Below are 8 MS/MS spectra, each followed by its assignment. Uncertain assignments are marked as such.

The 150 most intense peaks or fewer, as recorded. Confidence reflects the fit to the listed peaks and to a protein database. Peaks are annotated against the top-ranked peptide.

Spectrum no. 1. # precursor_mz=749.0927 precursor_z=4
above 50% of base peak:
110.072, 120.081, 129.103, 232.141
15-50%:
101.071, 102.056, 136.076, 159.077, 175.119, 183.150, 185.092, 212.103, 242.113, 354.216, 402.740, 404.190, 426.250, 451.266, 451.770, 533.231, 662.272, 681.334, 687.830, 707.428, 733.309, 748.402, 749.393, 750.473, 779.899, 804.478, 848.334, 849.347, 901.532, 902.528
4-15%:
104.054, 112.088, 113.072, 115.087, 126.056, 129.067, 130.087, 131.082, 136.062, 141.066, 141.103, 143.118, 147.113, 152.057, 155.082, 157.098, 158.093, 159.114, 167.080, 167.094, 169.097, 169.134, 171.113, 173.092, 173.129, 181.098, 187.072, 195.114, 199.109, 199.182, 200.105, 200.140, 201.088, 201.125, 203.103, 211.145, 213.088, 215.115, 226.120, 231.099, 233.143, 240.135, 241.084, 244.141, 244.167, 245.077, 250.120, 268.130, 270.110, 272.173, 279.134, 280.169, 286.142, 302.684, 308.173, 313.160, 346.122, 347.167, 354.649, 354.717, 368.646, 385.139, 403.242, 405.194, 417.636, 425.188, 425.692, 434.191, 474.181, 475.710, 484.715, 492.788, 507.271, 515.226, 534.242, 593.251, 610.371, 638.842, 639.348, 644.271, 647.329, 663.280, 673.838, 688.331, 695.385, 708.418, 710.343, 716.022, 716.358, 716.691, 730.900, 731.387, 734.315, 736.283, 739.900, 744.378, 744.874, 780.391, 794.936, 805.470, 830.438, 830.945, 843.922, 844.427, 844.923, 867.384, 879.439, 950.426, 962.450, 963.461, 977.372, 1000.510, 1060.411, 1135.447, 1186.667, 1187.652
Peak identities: imm Q = 101.071; imm E = 102.056; imm H = 110.072; imm R-NH3 = 112.088; internal TG-CO = 131.082; internal TG-H2O = 141.066; internal LG-CO = 143.118; internal AT-H2O = 155.082; y1-NH3 = 158.093; internal TG = 159.077; internal LG = 171.113; internal AT = 173.092; internal IS-CO = 173.129; y1 = 175.119; internal DA = 187.072; internal AQ = 200.105; internal AE = 201.088; internal IS = 201.125; internal TE-CO = 203.103; internal TE-H2O = 213.088; y2-NH3 = 215.115; internal TE = 231.099; y2 = 232.141; y2 iso1 = 233.143; b2 = 244.141; internal ED = 245.077; internal LGH = 308.173; b3-H3PO4 = 313.160; y3 = 347.167; y4 = 404.190; y4 iso1 = 405.194; b7-H2O(2+) = 425.188; b7-H2O(2+) iso1 = 425.692; b4-H3PO4 = 426.250; b7(2+) = 434.191; b8-H2O(2+) = 475.710; b8(2+) = 484.715; y5-H2O = 515.226; y5 = 533.231; b9(2+) = 534.242; b5-H2O = 593.251; b12-H3PO4(2+) = 638.842; b12-H3PO4(2+) iso1 = 639.348; y6-H2O = 644.271; y6 = 662.272; y6 iso1 = 663.280; b12(2+) = 687.830; b12(2+) iso1 = 688.331; b13-H3PO4(2+) = 695.385; b20(3+) = 716.022; b20(3+) iso1 = 716.358; b20(3+) iso2 = 716.691; b14-H3PO4(2+) = 730.900; y7 = 733.309; y7 iso1 = 734.315; b13(2+) = 744.378; b13(2+) iso1 = 744.874; b14(2+) = 779.899; b15-H3PO4(2+) = 794.936; b16-H3PO4(2+) = 830.438; b16-H3PO4(2+) iso1 = 830.945; b15(2+) = 843.922; b15(2+) iso1 = 844.427; b15(2+) iso2 = 844.923; y8 = 848.334; b7 = 867.384; b16(2+) = 879.439; b8-H2O = 950.426; y9 = 977.372; y10-H2O = 1060.411; y11 = 1135.447
Proposed sequence: RSS(ph)ISQQTVLGHIAQATGTEDAEEGDGR (likely); alternatively RS(ph)SISQQTVLGHIAQATGTEDAEEGDGR (long shot); alternatively RSSIS(ph)QQTVLGHIAQATGTEDAEEGDGR (long shot)
The site of the modification is ambiguous.

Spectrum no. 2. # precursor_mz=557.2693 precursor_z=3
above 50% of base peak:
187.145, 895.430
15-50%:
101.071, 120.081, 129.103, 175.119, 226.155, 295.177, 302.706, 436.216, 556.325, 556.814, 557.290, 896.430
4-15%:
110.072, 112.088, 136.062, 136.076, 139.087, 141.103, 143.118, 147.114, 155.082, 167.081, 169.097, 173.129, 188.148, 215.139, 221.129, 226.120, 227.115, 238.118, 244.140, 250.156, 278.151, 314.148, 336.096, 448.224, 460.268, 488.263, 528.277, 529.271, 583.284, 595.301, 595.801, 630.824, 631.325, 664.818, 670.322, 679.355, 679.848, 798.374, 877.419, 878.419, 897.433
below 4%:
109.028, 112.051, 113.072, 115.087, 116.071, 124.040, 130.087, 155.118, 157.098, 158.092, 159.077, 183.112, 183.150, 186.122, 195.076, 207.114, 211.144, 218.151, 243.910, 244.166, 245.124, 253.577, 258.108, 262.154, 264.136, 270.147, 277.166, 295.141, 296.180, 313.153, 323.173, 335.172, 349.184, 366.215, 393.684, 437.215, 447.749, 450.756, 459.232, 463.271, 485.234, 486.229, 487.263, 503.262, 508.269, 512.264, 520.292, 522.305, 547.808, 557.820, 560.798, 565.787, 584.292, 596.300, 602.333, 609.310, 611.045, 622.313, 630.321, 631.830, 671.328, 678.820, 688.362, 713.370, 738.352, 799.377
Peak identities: imm R-NH3 = 112.088; imm F = 120.081; internal PA-CO = 141.103; internal PG = 155.082; y1-NH3 = 158.092; internal AS = 159.077; internal PA = 169.097; y1 = 175.119; internal LP-CO = 183.150; a2 = 187.145; a2 iso1 = 188.148; internal LP = 211.144; b2 = 215.139; internal PGA = 226.120; internal PK = 226.155; y2-H2O = 244.140; y2-NH3 = 245.124; y2 = 262.154; internal PGAS = 313.153; internal PAS(ph) = 336.096; y3 = 349.184; y4 = 436.216; y4 iso1 = 437.215; y9(2+) = 448.224; y10-H2O(2+) = 503.262; y10(2+) = 512.264; y11(2+) = 560.798; y5 = 583.284; y5 iso1 = 584.292; y12-H3PO4(2+) = 595.301; y12-H3PO4(2+) iso1 = 595.801; y12-H3PO4(2+) iso2 = 596.300; y13-H3PO4(2+) = 630.824; y13-H3PO4(2+) iso1 = 631.325; y13-H3PO4(2+) iso2 = 631.830; y6 = 670.322; y6 iso1 = 671.328; y14-H3PO4(2+) = 679.355; y8 = 798.374; y8 iso1 = 799.377; y9-H2O = 877.419; y9-H2O iso1 = 878.419; y9 = 895.430; y9 iso1 = 896.430; y9 iso2 = 897.433
Proposed sequence: TLPAS(ph)PKPGASFSSSR (near certain)
Calculated mass: 1668.7873 Da; Precursor mass error: -0.7 ppm; Matched intensity: 52%

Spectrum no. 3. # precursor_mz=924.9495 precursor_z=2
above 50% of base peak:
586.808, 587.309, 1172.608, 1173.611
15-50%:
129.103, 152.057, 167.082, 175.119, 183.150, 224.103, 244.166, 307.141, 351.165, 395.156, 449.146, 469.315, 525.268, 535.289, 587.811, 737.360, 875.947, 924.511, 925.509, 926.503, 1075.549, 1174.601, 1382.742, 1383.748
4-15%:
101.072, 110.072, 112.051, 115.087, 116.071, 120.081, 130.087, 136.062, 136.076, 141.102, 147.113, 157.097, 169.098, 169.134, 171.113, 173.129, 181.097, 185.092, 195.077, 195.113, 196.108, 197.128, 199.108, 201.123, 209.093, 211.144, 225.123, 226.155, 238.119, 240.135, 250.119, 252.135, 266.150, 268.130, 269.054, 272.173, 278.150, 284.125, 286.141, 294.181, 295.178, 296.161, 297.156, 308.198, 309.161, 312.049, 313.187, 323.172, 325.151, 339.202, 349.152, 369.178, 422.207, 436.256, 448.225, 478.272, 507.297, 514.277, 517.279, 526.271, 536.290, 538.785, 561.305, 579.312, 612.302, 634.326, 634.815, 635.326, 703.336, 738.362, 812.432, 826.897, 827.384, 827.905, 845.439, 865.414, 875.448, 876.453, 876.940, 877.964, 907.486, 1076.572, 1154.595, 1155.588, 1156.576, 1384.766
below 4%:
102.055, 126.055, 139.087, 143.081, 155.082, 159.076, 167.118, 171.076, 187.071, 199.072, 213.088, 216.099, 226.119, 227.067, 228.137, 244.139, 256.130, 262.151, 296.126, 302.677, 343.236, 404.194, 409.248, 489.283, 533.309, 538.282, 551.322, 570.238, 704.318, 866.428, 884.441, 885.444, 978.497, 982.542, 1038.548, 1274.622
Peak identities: imm Q = 101.072; imm Y = 136.076; b2-H3PO4 = 171.076; y1 = 175.119; b3-H3PO4 = 268.130; b2 = 269.054; internal PTP-H2O = 278.150; internal PTP = 296.161; internal PLP = 308.198; internal PIQ = 339.202; b4-H3PO4 = 369.178; internal PTPL = 409.248; internal PPIQ = 436.256; b4-H2O = 449.146; internal PPIQP = 533.309; y9(2+) = 538.282; b6-H3PO4 = 579.312; y10(2+) = 586.808; y10(2+) iso1 = 587.309; y10(2+) iso2 = 587.811; y6 = 737.360; y6 iso1 = 738.362; y7 = 865.414; y8 = 978.497; y9 = 1075.549; y10-H2O = 1154.595; y10-NH3 = 1155.588; y10 = 1172.608; y10 iso1 = 1173.611; y12 = 1382.742; y12 iso1 = 1383.748
Proposed sequence: TS(ph)PTPLPPIQPSSYQR (likely); alternatively TSPT(ph)PLPPIQPSSYQR (long shot); alternatively T(ph)SPTPLPPIQPSSYQR (long shot)
The site of the modification is ambiguous.

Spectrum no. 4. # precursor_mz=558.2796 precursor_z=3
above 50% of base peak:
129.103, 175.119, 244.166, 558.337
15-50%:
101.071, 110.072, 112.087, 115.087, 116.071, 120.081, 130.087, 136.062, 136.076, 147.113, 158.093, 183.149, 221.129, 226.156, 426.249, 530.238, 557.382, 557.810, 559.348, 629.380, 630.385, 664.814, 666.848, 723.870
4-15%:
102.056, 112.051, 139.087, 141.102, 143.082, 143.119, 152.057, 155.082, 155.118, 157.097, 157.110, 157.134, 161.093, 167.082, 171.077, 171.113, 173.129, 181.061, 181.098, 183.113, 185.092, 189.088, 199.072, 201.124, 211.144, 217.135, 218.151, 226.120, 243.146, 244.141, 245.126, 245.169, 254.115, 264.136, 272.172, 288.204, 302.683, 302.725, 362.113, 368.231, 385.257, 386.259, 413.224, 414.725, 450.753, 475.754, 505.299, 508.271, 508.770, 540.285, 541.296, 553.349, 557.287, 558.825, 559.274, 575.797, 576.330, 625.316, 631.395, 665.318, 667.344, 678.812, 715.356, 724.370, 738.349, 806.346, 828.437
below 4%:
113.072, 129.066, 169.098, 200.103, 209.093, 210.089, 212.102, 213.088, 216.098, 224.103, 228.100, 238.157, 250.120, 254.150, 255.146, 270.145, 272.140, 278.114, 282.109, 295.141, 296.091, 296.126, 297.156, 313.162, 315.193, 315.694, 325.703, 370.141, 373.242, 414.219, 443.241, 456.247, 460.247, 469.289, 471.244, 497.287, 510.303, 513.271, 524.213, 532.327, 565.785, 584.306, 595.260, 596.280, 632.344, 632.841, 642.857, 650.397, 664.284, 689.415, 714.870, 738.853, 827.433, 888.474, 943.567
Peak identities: imm Q = 101.071; imm R-NH3 = 112.087; y1-H2O = 129.103; y1-NH3 = 130.087; y1 = 147.113; y2-NH3 = 201.124; y2 = 218.151; b2 = 244.141; b3-H3PO4 = 313.162; b4-H3PO4 = 426.249; b5-H3PO4 = 497.287; y5 = 505.299; y6 = 576.330; b6-H3PO4 = 584.306; b5 = 595.260; b6-H2O = 664.284; y7 = 689.415; b15-H3PO4(2+) = 714.870; y14(2+) = 715.356
Proposed sequence: RSS(ph)IASQSSLASSLAK (likely); alternatively RS(ph)SIASQSSLASSLAK (long shot)
The site of the modification is ambiguous.

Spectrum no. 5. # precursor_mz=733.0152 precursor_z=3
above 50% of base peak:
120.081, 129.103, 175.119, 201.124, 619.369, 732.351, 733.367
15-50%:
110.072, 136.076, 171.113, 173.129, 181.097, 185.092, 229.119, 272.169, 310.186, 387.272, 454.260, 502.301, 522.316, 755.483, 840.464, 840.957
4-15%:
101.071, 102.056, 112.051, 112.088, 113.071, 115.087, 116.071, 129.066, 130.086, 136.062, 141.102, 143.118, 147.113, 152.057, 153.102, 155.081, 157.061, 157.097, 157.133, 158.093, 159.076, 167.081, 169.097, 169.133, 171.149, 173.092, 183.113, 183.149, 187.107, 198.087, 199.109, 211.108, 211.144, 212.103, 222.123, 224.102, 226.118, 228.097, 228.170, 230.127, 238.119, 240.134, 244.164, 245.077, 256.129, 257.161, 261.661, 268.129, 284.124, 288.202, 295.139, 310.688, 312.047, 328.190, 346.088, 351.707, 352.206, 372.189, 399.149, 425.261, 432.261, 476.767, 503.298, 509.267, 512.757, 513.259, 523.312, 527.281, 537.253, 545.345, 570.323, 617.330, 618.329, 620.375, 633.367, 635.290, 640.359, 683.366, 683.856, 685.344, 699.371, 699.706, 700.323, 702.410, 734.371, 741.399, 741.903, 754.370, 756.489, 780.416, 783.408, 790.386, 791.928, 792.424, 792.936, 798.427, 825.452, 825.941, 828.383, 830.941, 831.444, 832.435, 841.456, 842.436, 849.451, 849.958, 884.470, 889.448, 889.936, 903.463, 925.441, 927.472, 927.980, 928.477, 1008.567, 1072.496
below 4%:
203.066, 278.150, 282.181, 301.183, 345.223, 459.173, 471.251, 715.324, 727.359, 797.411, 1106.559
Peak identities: imm Q = 101.071; a1 = 102.056; imm H = 110.072; imm R-NH3 = 112.088; y1-NH3 = 158.093; y1 = 175.119; a2 = 201.124; b2-H2O = 211.108; b2 = 229.119; y4(2+) = 261.661; internal DPA = 284.124; y2 = 288.202; y5(2+) = 310.186; y5(2+) iso1 = 310.688; b3 = 328.190; y6-H3PO4(2+) = 351.707; y6-H3PO4(2+) iso1 = 352.206; internal KQD = 372.189; internal DPAD = 399.149; y3 = 425.261; y4 = 522.316; y5 = 619.369; y5 iso1 = 620.375; y6-H3PO4 = 702.410; b7-H2O = 780.416; b7 = 798.427
Proposed sequence: EVVVKQDPADDSNT(ph)PPHLR (very likely)
Calculated mass: 2196.0212 Da; Precursor mass error: +1.2 ppm; Matched intensity: 27%

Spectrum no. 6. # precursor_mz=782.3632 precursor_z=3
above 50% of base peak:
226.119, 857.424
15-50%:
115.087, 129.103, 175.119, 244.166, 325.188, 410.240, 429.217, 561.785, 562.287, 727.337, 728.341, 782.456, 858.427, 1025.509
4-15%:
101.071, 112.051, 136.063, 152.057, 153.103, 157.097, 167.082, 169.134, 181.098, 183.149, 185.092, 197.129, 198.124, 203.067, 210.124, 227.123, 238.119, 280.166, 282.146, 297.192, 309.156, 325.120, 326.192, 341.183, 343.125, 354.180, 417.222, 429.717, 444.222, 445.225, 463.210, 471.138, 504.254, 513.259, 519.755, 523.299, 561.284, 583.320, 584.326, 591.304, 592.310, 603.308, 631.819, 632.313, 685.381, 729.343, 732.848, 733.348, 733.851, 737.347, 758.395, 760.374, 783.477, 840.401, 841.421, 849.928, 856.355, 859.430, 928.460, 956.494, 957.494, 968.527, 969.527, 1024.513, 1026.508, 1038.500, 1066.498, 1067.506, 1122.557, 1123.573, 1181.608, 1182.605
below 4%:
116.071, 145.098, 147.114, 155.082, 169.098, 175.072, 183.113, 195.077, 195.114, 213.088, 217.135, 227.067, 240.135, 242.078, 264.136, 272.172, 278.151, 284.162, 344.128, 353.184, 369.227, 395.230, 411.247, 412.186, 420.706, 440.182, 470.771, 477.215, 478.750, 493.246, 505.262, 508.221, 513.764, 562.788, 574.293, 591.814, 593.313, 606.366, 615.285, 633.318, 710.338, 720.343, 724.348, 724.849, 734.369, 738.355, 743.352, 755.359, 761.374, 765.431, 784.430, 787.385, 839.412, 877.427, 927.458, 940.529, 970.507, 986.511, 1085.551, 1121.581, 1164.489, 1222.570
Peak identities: imm Q = 101.071; a2 = 169.134; y1 = 175.119; b2 = 197.129; internal PAA = 240.135; internal PSP-H2O = 264.136; internal PSP = 282.146; b3 = 284.162; internal PQV = 325.188; internal PQV iso1 = 326.192; internal PSPA = 353.184; internal PQQ = 354.180; y4 = 417.222; y8-NH3(2+) = 420.706; y8(2+) = 429.217; y8(2+) iso1 = 429.717; y9(2+) = 478.750; y5 = 504.254; y5 iso1 = 505.262; y11(2+) = 591.304; b7-H3PO4 = 592.310; b7-H3PO4 iso1 = 593.313; y6-NH3 = 615.285; y6 = 632.313; y6 iso1 = 633.318; y7-NH3 = 743.352; y7 = 760.374; y7 iso1 = 761.374; y8-H2O = 839.412; y8-NH3 = 840.401; b9-H3PO4 = 856.355; y8 = 857.424; y8 iso1 = 858.427; y8 iso2 = 859.430; y9 = 956.494; y9 iso1 = 957.494; b11-H3PO4 = 1066.498; b11-H3PO4 iso1 = 1067.506; b11 = 1164.489; y11 = 1181.608; y11 iso1 = 1182.605
Proposed sequence: VPSPAAS(ph)PS(ph)PIPQVPQQSGGQR (very likely)
Calculated mass: 2344.0614 Da; Precursor mass error: +2.7 ppm; Matched intensity: 32%

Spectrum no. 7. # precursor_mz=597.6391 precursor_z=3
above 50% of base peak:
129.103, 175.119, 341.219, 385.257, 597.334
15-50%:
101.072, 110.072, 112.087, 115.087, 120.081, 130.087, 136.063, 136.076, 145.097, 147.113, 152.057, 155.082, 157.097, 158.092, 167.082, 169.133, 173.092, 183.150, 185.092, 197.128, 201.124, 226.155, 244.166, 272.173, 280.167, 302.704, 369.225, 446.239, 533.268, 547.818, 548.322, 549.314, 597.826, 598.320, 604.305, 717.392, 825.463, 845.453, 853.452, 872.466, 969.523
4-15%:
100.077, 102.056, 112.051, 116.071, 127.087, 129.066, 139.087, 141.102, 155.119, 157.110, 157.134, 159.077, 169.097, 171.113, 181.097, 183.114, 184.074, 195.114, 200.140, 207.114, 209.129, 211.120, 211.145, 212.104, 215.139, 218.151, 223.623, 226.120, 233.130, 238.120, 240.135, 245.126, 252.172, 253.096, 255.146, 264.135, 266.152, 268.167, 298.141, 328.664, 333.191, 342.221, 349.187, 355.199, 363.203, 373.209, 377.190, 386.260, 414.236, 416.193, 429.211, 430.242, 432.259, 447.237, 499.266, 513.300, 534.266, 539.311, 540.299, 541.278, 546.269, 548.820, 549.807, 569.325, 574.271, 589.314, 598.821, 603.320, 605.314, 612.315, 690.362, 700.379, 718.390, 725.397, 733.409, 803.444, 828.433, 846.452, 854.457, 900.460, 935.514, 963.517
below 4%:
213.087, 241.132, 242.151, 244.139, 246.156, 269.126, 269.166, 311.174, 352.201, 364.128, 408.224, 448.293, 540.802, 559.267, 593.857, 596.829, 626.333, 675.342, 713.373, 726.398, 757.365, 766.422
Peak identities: imm Q = 101.072; imm R-NH3 = 112.087; a2 = 145.097; b2-H2O = 155.082; y1-H2O = 157.110; y1-NH3 = 158.092; b2 = 173.092; y1 = 175.119; y4(2+) = 223.623; y2-H2O = 244.139; y2-NH3 = 245.126; b3-H2O = 268.167; y3 = 349.187; b4-H2O = 355.199; internal PVS(ph) = 364.128; b4 = 373.209; y4-NH3 = 429.211; y4 = 446.239; y5 = 533.268; b6 = 569.325; y6 = 604.305; y6 iso1 = 605.314; y7 = 717.392; y7 iso1 = 718.390; y8-NH3 = 828.433; y8 = 845.453; y8 iso1 = 846.452
Proposed sequence: ATLSPVS(ph)PIQIASPSSR (near certain)
Calculated mass: 1789.8975 Da; Precursor mass error: -1.1 ppm; Matched intensity: 23%

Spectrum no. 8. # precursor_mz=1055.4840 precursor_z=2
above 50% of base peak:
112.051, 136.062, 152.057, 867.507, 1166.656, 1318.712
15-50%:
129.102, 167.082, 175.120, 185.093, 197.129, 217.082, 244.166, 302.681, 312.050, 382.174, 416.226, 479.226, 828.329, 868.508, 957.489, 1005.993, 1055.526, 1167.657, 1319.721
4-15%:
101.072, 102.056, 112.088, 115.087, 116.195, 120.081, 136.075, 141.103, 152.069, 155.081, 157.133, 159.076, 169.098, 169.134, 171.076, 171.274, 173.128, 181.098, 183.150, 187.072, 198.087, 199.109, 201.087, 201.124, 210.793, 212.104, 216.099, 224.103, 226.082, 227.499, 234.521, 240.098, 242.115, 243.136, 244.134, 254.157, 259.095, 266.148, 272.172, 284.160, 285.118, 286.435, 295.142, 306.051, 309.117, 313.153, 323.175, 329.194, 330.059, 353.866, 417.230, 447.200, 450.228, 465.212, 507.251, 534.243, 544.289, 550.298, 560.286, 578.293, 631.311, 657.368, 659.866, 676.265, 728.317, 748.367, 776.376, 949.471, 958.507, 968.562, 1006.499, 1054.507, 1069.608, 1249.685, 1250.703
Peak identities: imm Q = 101.072; imm R-NH3 = 112.088; a2 = 169.134; y1 = 175.120; b2 = 197.129; internal SGA-H2O = 198.087; internal SGA = 216.099; internal PSG-H2O = 224.103; internal PSG = 242.115; b3-H3PO4 = 266.148; internal PSGA = 313.153; y4 = 416.226; y4 iso1 = 417.230; b5-H3PO4 = 450.228; b6-H3PO4 = 507.251; y5 = 544.289; b7-H3PO4 = 578.293; y6 = 657.368; b7 = 676.265; y8 = 867.507; y8 iso1 = 868.508; y9 = 968.562; y10 = 1069.608; y11 = 1166.656; y11 iso1 = 1167.657; y12-H3PO4 = 1249.685
Proposed sequence: VPS(ph)PSGAST(ph)PTTPLLQGPSR (toss-up); alternatively VPSPS(ph)GAST(ph)PTTPLLQGPSR (toss-up); alternatively VPSPSGAS(ph)T(ph)PTTPLLQGPSR (long shot); alternatively VPS(ph)PSGAS(ph)TPTTPLLQGPSR (long shot)
The site of the modification is ambiguous.

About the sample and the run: Derived from Neurospora crassa. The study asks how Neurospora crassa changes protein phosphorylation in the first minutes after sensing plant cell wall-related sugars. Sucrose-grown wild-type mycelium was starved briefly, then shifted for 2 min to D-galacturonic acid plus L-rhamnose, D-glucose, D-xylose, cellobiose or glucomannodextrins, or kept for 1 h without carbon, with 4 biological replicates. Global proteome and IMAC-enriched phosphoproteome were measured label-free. The digestion used trypsin. The measurements were made on Q Exactive.